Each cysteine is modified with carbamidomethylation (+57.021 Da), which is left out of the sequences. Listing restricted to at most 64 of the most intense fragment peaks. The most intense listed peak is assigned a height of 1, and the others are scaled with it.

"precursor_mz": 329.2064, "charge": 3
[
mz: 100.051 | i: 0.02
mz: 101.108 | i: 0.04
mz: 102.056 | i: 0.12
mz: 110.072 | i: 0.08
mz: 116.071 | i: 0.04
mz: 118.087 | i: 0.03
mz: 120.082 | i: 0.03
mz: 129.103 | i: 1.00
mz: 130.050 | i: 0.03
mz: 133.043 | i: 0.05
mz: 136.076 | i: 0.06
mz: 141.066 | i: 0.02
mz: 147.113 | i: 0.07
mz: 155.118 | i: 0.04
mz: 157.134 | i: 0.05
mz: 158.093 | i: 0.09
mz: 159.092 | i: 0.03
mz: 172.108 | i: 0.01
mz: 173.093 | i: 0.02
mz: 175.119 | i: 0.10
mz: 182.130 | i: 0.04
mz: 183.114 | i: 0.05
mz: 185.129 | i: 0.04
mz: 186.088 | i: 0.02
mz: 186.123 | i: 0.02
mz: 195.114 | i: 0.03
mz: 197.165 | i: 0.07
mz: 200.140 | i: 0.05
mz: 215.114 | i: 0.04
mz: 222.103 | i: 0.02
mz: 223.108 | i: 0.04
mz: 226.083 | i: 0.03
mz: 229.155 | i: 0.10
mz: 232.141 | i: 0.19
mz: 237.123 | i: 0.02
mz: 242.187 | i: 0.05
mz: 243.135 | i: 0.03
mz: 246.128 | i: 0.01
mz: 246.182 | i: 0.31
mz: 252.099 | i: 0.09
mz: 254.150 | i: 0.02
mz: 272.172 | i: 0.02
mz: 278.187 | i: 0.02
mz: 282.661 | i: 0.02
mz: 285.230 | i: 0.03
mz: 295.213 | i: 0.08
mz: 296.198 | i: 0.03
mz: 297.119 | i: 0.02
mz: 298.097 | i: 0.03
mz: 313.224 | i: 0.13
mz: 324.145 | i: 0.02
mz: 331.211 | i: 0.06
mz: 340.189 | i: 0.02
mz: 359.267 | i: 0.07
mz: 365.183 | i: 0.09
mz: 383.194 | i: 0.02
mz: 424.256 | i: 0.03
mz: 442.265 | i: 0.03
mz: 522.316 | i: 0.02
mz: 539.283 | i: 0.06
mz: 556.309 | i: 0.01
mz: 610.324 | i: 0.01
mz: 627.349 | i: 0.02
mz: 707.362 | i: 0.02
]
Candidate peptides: {"KALENAIKV": 0.99}
Mods: none | Chemical formula: C44H80N12O13 | Theoretical neutral mass: 984.5968 Da | Matched intensity: 30% | Backbone bonds with an ion: 7 of 8 | Species: Neurospora crassa | Observed mass: 984.597 Da
Peak labels: 101.108: a1, 102.056: E immonium, 118.087: y1, 182.130: b2-H2O, 183.114: b2-NH3, 200.140: b2, 229.155: y2-NH3, 246.182: y2, 285.230: a3, 295.213: b3-H2O, 296.198: b3-NH3, 313.224: b3, 359.267: y3, 424.256: b4-H2O, 442.265: b4, 539.283: b5-NH3, 556.309: b5, 610.324: b6-NH3, 627.349: b6

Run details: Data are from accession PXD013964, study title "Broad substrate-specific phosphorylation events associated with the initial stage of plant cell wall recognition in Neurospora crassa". Taxon: Neurospora crassa. Conditions of this sample: strain: FGSC 2489; genotype: wild type; medium: Vogel's salts, pre-grown on 2% sucrose; treatment: D-xylose; dose: 2 mM; time: 2 minute. Protein digestion was performed with trypsin. Run on Q Exactive.